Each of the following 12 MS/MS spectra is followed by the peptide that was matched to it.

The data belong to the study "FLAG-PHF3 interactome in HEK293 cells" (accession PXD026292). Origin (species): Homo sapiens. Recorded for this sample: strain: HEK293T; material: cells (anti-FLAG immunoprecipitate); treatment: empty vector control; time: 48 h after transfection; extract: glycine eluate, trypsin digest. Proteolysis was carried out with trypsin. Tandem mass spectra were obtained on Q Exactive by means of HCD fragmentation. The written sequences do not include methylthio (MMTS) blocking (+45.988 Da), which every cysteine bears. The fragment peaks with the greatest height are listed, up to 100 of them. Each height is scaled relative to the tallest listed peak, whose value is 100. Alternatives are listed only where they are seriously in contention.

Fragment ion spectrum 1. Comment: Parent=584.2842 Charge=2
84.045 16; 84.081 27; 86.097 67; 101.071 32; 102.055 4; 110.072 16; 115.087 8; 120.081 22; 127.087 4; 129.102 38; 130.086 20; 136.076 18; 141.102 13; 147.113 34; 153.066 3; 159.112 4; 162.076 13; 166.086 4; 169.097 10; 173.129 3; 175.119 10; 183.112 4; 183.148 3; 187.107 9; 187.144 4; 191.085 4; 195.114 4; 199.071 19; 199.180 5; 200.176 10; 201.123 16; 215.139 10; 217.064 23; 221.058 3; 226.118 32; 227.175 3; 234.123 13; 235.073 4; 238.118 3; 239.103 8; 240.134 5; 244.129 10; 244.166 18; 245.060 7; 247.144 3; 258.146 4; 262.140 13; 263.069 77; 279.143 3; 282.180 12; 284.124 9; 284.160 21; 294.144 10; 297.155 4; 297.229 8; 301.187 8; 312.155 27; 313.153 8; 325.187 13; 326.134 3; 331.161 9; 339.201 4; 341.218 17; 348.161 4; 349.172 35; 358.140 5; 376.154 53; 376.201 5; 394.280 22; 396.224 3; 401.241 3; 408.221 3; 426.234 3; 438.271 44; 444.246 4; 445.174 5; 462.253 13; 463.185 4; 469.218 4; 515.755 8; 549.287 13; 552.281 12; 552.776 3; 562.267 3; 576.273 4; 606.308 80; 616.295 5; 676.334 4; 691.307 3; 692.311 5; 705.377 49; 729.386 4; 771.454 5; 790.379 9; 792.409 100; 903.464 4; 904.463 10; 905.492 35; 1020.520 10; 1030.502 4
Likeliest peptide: M[+15.9949]DLSVGSLSDK
Confidence: very high
Other candidates: nothing close
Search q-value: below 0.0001 | From protein: Trinucleotide repeat-containing gene 6B protein (TNRC6B, Q9UPQ9) | Precursor neutral mass: 1166.554 Da
Peaks accounted for:
147.11 y1
262.14 y2
349.17 y3
462.25 y4
549.29 y5
606.31 y6
705.38 y7
792.41 y8
905.49 y9
1020.52 y10
263.07 b2
376.15 b3
463.19 b4
129.10 y1-H2O
130.09 y1-NH3
244.13 y2-H2O
331.16 y3-H2O
444.25 y4-H2O
199.07 b2-CH4SO
245.06 b2-H2O
312.16 b3-CH4SO
358.14 b3-H2O
445.17 b4-H2O
235.07 a2
348.16 a3
552.28 parent-CH4SO++
159.11 internal SV-CO
169.10 internal SV-H2O
173.13 internal LS-CO
183.11 internal LS-H2O
187.11 internal SV
201.12 internal LS
240.13 internal GSL-H2O
258.15 internal GSL
84.08 immonium K-NH3
86.10 immonium L/I

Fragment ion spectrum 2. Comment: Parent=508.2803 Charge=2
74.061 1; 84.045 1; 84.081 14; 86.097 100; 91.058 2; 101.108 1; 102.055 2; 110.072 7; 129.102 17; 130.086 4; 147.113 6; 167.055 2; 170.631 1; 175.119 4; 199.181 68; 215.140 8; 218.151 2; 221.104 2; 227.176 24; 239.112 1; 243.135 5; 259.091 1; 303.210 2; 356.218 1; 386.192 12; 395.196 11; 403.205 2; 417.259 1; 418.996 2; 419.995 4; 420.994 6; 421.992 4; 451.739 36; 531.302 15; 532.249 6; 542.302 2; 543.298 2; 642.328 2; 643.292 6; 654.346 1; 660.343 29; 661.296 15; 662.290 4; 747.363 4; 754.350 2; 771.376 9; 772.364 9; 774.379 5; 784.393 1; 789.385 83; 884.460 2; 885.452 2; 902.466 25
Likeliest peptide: ILEENNRK
Confidence: very high
Other candidates: nothing close
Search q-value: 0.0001 | From protein: Arginine and glutamate-rich protein 1 (ARGLU1, Q9NWB6) | Precursor neutral mass: 1014.546 Da
Peaks accounted for:
147.11 y1
303.21 y2
417.26 y3
531.30 y4
660.34 y5
789.39 y6
395.20 y6++
902.47 y7
451.74 y7++
227.18 b2
356.22 b3
129.10 y1-H2O
130.09 y1-NH3
642.33 y5-H2O
771.38 y6-H2O
772.36 y6-NH3
386.19 y6-H2O++
884.46 y7-H2O
199.18 a2
215.14 internal LE-CO
243.14 internal LE
259.09 internal EE
84.05 immonium E-H2O
84.08 immonium K-NH3
86.10 immonium L/I
101.11 immonium K
102.06 immonium E

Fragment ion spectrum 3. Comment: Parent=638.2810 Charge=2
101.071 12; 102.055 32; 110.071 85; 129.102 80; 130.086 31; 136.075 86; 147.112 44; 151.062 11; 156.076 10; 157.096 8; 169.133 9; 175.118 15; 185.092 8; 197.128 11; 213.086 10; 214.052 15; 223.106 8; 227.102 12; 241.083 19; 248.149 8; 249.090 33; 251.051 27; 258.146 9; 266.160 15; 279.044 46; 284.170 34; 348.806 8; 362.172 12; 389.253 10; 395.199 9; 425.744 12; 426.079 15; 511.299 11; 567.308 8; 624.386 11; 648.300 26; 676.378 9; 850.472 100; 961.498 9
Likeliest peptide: CEM[+15.9949]PELVQHK
Confidence: very high
Other candidates: nothing close
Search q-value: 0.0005 | From protein: Cytoskeleton-associated protein 5 (CKAP5, Q14008) | Precursor neutral mass: 1274.547 Da
Peaks accounted for:
147.11 y1
284.17 y2
511.30 y4
624.39 y5
850.47 y7
425.74 y7++
279.04 b2
426.08 b3
129.10 y1-H2O
130.09 y1-NH3
266.16 y2-H2O
395.20 y3-NH3
251.05 a2
227.10 internal PE
567.31 internal PELVQ
101.07 immonium Q
102.06 immonium E
110.07 immonium H

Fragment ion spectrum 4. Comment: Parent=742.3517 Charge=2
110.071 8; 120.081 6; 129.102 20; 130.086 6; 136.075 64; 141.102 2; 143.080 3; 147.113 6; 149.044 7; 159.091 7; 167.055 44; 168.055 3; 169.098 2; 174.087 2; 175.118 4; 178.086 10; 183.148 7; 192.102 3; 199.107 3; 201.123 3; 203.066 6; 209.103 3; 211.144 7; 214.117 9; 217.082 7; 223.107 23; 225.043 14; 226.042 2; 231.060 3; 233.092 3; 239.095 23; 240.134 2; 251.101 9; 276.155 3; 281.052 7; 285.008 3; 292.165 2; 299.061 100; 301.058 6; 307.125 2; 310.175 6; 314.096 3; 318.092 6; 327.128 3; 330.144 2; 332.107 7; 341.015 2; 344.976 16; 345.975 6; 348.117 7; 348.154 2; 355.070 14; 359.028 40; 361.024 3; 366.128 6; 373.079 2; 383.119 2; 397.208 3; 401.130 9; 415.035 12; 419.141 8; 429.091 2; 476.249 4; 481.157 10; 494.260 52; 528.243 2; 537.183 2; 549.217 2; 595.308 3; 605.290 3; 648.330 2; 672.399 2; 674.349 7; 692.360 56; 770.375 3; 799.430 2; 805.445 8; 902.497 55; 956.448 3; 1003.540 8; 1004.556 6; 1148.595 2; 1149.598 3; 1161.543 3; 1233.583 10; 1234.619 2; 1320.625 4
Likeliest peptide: YSDDTPLPTPSYK
Confidence: very high
Other candidates: nothing close
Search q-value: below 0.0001 | From protein: Pre-mRNA-splicing factor ATP-dependent RNA helicase PRP16 (DHX38, Q92620) | Precursor neutral mass: 1482.689 Da
Peaks accounted for:
147.11 y1
310.18 y2
397.21 y3
494.26 y4
595.31 y5
692.36 y6
805.45 y7
902.50 y8
1003.54 y9
1233.58 y11
1320.63 y12
251.10 b2
366.13 b3
481.16 b4
129.10 y1-H2O
130.09 y1-NH3
292.17 y2-H2O
476.25 y4-H2O
674.35 y6-H2O
233.09 b2-H2O
348.12 b3-H2O
223.11 a2
183.15 internal PL-CO
199.11 internal TP
203.07 internal SD
211.14 internal PL
217.08 internal DT
231.06 internal DD
314.10 internal DDT-H2O
318.09 internal SDD
330.14 internal PSY-H2O
332.11 internal DDT
348.15 internal PSY
419.14 internal SDDT
136.08 immonium Y

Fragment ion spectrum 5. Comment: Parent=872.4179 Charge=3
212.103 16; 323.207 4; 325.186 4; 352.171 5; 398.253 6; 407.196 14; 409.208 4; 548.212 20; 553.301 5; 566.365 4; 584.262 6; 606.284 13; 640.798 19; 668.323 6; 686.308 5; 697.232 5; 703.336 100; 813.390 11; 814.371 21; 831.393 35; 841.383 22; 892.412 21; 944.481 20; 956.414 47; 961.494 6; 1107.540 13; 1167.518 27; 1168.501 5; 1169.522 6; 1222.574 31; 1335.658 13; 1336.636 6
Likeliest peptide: DREM[+15.9949]PPVDPNILDYIQPSTQDR
Confidence: very high
Other candidates: nothing close
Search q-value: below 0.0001 | From protein: RNA-binding protein 6 (RBM6, P78332) | Precursor neutral mass: 2614.232 Da
Peaks accounted for:
606.28 y5
703.34 y6
352.17 y6++
831.39 y7
944.48 y8
1107.54 y9
1222.57 y10
1335.66 y11
668.32 y11++
548.21 b4
841.38 b7
956.41 b8
1167.52 b10
584.26 b10++
640.80 b11++
686.31 y6-NH3
813.39 y7-H2O
814.37 y7-NH3
407.20 y7-H2O++
892.41 b8-CH4SO
212.10 internal PN
325.19 internal PNI
409.21 internal PPVD
553.30 internal PNILD

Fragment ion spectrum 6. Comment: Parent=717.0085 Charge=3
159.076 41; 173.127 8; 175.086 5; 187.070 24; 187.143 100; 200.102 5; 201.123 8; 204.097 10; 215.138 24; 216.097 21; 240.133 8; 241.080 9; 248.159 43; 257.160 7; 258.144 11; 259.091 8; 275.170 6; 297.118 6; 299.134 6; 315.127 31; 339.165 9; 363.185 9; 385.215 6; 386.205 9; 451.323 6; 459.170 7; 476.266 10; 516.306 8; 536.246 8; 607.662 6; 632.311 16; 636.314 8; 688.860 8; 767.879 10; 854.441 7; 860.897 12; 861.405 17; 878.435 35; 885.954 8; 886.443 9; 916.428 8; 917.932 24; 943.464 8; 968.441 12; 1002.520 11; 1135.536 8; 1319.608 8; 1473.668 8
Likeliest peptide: DAQAEEEIKQEM[+15.9949]NTLQQK
Confidence: high
Other candidates: nothing close
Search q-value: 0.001 | From protein: Structural maintenance of chromosomes protein 1A (SMC1A, Q14683) | Precursor neutral mass: 2148.004 Da
Peaks accounted for:
275.17 y2
516.31 y4
878.44 y7
1135.54 y9
632.31 y10++
688.86 y11++
917.93 y15++
187.07 b2
315.13 b3
257.16 y2-H2O
258.14 y2-NH3
385.22 y3-H2O
386.21 y3-NH3
861.41 y7-NH3
297.12 b3-H2O
159.08 a2
459.17 internal AEEE

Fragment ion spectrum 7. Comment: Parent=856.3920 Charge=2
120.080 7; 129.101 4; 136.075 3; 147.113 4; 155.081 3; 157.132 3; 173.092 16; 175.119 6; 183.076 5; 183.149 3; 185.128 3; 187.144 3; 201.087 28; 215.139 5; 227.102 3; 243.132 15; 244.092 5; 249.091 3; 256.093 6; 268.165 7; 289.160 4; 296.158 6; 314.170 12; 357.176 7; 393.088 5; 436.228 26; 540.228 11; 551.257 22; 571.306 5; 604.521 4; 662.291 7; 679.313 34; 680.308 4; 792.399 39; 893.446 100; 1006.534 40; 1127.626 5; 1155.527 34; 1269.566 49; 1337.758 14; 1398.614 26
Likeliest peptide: EALENCITLQDFNR
Confidence: very high
Other candidates: nothing close
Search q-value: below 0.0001 | From protein: Condensin complex subunit 3 (NCAPG, Q9BPX3) | Precursor neutral mass: 1710.769 Da
Peaks accounted for:
175.12 y1
289.16 y2
436.23 y3
551.26 y4
679.31 y5
792.40 y6
893.45 y7
1006.53 y8
1155.53 y9
1269.57 y10
1398.61 y11
201.09 b2
314.17 b3
662.29 y5-NH3
183.08 b2-H2O
296.16 b3-H2O
540.23 b5-NH3
173.09 a2
157.13 internal AL-CO
185.13 internal AL
187.14 internal IT-CO
215.14 internal IT
243.13 internal LE
244.09 internal EN
357.18 internal LEN
393.09 internal ENC
120.08 immonium F

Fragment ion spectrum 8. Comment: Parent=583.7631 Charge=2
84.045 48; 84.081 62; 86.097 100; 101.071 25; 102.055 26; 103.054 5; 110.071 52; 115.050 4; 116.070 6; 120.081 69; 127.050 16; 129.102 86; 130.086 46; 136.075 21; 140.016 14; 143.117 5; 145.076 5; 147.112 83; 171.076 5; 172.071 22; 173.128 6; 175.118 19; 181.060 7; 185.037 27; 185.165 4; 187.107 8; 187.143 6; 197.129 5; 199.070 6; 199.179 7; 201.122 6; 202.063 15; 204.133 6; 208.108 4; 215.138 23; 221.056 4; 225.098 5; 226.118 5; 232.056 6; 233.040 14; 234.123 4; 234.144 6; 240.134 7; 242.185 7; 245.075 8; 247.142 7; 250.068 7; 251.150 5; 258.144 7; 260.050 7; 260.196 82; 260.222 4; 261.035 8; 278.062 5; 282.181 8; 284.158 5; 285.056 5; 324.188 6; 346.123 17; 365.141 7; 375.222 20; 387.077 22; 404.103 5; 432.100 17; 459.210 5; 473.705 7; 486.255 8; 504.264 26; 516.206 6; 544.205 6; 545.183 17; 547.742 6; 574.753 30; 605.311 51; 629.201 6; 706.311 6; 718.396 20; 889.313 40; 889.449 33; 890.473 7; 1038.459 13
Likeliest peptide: QCGNLTEDLK
Confidence: very high
Other candidates: nothing close
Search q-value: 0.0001 | From protein: Kinesin-like protein KIF11 (KIF11, P52732) | Precursor neutral mass: 1165.512 Da
Peaks accounted for:
147.11 y1
260.20 y2
375.22 y3
504.26 y4
605.31 y5
718.40 y6
1038.46 y9
278.06 b2
129.10 y1-H2O
130.09 y1-NH3
242.19 y2-H2O
486.26 y4-H2O
260.05 b2-H2O
261.04 b2-NH3
432.10 b4-NH3
545.18 b5-NH3
889.31 b8-H2O
101.07 a1
250.07 a2
574.75 parent-H2O++
172.07 internal GN
187.14 internal LT-CO
197.13 internal LT-H2O
215.14 internal LT
245.08 internal ED
346.12 internal TED
459.21 internal LTED
84.05 immonium E-H2O
84.08 immonium K-NH3
86.10 immonium L/I
102.06 immonium E

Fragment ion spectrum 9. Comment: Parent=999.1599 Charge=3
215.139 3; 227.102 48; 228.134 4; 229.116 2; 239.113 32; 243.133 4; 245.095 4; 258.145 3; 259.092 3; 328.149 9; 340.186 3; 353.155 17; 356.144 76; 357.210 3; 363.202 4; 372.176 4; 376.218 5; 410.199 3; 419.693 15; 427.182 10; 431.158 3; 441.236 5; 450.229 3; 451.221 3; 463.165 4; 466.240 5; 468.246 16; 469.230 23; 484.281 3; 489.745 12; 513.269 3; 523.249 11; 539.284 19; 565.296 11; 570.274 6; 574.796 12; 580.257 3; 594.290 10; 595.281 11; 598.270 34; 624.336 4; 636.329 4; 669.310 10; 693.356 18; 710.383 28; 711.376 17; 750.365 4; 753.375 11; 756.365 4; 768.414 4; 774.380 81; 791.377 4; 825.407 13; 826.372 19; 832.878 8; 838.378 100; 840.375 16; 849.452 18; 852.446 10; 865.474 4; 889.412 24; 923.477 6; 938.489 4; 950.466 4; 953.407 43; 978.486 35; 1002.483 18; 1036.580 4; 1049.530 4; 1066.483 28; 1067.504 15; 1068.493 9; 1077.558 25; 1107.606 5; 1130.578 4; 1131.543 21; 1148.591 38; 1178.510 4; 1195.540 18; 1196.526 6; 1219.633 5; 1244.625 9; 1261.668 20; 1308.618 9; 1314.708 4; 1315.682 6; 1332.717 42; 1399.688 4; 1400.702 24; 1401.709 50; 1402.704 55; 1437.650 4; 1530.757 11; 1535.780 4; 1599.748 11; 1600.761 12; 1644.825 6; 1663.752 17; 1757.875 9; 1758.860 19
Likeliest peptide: GPAPELQGVEVALAPEELELDPM[+15.9949]AM[+15.9949]TQK
Confidence: very high
Other candidates: nothing close
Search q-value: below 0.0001 | From protein: Splicing factor 3B subunit 2 (SF3B2, Q13435) | Precursor neutral mass: 2994.458 Da
Peaks accounted for:
376.22 y3
523.25 y4
594.29 y5
838.38 y7
419.69 y7++
953.41 y8
1066.48 y9
1195.54 y10
598.27 y10++
1308.62 y11
1437.65 y12
1663.75 y14
565.30 b6
693.36 b7
750.37 b8
849.45 b9
978.49 b10
1077.56 b11
1148.59 b12
1261.67 b13
1332.72 b14
258.15 y2-NH3
774.38 y7-CH4SO
889.41 y8-CH4SO
1178.51 y10-NH3
1599.75 y14-CH4SO
1130.58 b12-H2O
1314.71 b14-H2O
1315.68 b14-NH3
340.19 internal PEL
356.14 internal PEE
372.18 internal EEL
427.18 internal APEE
431.16 internal DPM[+15.9949]A
463.17 internal PM[+15.9949]AM[+15.9949]
468.25 internal PELQ
469.23 internal PEEL
624.34 internal PELQGV
636.33 internal PAPELQ
1600.76 y14-CH4SO isotope

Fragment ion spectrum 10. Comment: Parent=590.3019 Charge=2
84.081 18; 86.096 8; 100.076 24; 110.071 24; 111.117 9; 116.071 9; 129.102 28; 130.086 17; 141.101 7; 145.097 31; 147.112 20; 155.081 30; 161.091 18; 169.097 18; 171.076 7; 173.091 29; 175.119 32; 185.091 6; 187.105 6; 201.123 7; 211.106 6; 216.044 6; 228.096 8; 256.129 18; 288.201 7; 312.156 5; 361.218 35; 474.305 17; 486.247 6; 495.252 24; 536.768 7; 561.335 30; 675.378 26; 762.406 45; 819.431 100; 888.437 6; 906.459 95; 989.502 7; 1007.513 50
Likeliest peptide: ATTSGSNSISVR
Confidence: very high
Other candidates: nothing close
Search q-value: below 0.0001 | From protein: Ankyrin repeat and LEM domain-containing protein 2 (ANKLE2, Q86XL3) | Precursor neutral mass: 1178.589 Da
Peaks accounted for:
175.12 y1
361.22 y3
474.31 y4
561.34 y5
675.38 y6
762.41 y7
819.43 y8
906.46 y9
1007.51 y10
173.09 b2
888.44 y9-H2O
989.50 y10-H2O
495.25 y10-H2O++
155.08 b2-H2O
256.13 b3-H2O
145.10 a2
169.10 internal SV-H2O
187.11 internal SV
201.12 internal SI
86.10 immonium L/I

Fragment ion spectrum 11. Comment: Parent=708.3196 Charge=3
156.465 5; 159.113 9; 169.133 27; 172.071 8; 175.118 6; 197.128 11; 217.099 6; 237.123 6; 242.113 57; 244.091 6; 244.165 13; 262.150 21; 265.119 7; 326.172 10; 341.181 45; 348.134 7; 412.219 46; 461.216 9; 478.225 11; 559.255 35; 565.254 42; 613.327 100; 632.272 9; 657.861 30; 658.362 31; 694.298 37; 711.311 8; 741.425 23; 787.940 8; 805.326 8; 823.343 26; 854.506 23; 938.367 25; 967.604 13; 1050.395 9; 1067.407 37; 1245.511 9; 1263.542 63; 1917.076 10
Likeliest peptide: [+42.0106]-AQVAM[+15.9949]STLPVEDEESSESR
Confidence: very high
Other candidates: nothing close
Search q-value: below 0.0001 | From protein: General transcription factor II-I (GTF2I, P78347) | Precursor neutral mass: 2121.937 Da
Peaks accounted for:
175.12 y1
262.15 y2
478.23 y4
565.25 y5
694.30 y6
823.34 y7
938.37 y8
1067.41 y9
1263.54 y11
632.27 y11++
242.11 b2
341.18 b3
412.22 b4
559.26 b5
805.33 y7-H2O
1050.40 y9-NH3
1245.51 y11-H2O
169.13 internal PV-CO
197.13 internal PV
326.17 internal PVE

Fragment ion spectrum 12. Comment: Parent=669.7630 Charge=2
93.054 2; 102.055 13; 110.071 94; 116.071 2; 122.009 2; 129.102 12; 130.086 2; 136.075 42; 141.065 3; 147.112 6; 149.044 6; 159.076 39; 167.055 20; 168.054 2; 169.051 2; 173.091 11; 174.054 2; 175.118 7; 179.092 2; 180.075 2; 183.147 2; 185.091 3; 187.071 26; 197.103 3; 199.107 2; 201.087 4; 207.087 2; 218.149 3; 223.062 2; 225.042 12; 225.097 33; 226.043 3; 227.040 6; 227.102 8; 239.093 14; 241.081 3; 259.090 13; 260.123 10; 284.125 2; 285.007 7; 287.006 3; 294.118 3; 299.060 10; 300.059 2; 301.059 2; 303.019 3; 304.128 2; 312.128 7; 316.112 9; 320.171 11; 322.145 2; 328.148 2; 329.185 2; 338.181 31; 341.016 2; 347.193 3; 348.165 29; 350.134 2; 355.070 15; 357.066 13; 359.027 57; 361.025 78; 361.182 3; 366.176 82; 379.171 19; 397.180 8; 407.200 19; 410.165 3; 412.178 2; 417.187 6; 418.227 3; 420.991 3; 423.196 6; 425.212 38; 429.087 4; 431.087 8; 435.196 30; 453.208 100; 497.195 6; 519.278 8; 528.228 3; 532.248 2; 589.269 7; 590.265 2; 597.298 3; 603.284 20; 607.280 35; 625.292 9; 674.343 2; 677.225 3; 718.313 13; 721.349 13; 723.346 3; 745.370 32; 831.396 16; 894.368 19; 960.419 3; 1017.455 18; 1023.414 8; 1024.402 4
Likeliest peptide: DAEECPETAEAK
Confidence: high
Other candidates: nothing close
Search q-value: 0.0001 | From protein: Serine/threonine-protein phosphatase 6 regulatory subunit 3 (PPP6R3, Q5H9R7) | Precursor neutral mass: 1337.511 Da
Peaks accounted for:
147.11 y1
218.15 y2
347.19 y3
418.23 y4
519.28 y5
745.37 y7
894.37 y8
1023.41 y9
187.07 b2
316.11 b3
129.10 y1-H2O
130.09 y1-NH3
329.19 y3-H2O
159.08 a2
102.06 immonium E